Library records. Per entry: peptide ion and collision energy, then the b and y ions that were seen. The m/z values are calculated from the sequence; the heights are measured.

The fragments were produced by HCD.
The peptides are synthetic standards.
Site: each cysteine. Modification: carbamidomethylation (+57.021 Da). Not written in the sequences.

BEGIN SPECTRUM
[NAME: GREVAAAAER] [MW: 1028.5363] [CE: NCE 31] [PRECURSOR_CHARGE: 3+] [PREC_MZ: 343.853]
m/z (Th)|Abundance|annotation
172.090|2|b3++
175.119|46|y1+
188.103|2|y3++
214.130|13|b2+
223.622|4|y4++
304.162|33|y2+
343.172|38|b3+
375.199|97|y3+
442.241|49|b4+
446.236|100|y4+
513.278|71|b5+
517.273|64|y5+
584.315|43|b6+
588.310|9|y6+
655.352|6|b7+
END SPECTRUM

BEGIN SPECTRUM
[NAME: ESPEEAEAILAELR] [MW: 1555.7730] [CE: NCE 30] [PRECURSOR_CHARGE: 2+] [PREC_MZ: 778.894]
m/z (Th)|Abundance|annotation
175.119|7|y1+
217.082|4|b2+
288.203|21|y2+
314.135|3|b3+
417.246|14|y3+
443.177|6|b4+
488.283|32|y4+
572.220|4|b5+
601.367|54|y5+
643.257|4|b6+
670.856|100|y12++
714.451|35|y6+
785.488|57|y7+
843.337|4|b8+
914.531|58|y8+
956.421|2|b9+
985.568|65|y9+
1114.610|43|y10+
1243.653|18|y11+
1340.706|11|y12+
END SPECTRUM

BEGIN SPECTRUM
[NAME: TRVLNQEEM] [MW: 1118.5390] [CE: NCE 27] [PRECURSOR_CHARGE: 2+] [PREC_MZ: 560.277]
m/z (Th)|Abundance|annotation
150.058|55|y1+
258.156|12|b2+
279.101|12|y2+
356.709|11|b6++
357.224|7|b3+
408.144|4|y3+
421.230|19|b7++
470.309|44|b4+
485.751|9|b8++
584.352|37|b5+
712.410|51|b6+
841.453|100|b7+
970.495|77|b8+
END SPECTRUM

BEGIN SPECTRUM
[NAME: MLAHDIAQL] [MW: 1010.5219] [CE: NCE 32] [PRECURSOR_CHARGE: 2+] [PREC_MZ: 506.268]
m/z (Th)|Abundance|annotation
132.102|44|y1+
245.132|8|b2+
260.160|7|y2+
284.631|10|b5++
316.169|2|b3+
341.173|6|b6++
376.692|4|b7++
440.721|1|b8++
453.228|16|b4+
568.255|100|b5+
681.339|78|b6+
752.376|71|b7+
880.435|16|b8+
END SPECTRUM

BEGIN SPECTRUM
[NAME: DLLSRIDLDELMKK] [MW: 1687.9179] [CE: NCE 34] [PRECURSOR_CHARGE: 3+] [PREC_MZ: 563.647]
m/z (Th)|Abundance|annotation
147.113|11|y1+
229.118|27|b2+
275.208|11|y2+
342.202|2|b3+
382.205|3|y6++
406.248|6|y3+
438.747|3|y7++
519.332|4|y4+
585.336|8|b5+
630.853|2|y10++
648.375|6|y5+
674.369|42|y11++
698.420|2|b6+
730.911|100|y12++
763.402|6|y6+
787.453|1|y13++
813.446|11|b7+
876.486|2|y7+
991.513|1|y8+
1041.557|2|b9+
END SPECTRUM

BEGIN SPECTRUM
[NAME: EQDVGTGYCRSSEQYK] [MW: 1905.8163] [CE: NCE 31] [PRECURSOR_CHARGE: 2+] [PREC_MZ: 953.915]
m/z (Th)|Abundance|annotation
147.113|24|y1+
258.108|19|b2+
310.176|62|y2+
373.135|33|b3+
438.235|14|y3+
654.309|10|y5+
689.806|5|y11++
718.317|33|y12++
741.341|5|y6+
767.851|100|y13++
825.365|29|y14++
889.394|19|y15++
897.442|14|y7+
1057.473|14|y8+
1220.536|14|y9+
1277.558|38|y10+
1340.554|14|b12+
1378.606|19|y11+
1435.627|62|y12+
1469.596|14|b13+
1534.695|5|y13+
1597.655|5|b14+
1649.722|14|y14+
END SPECTRUM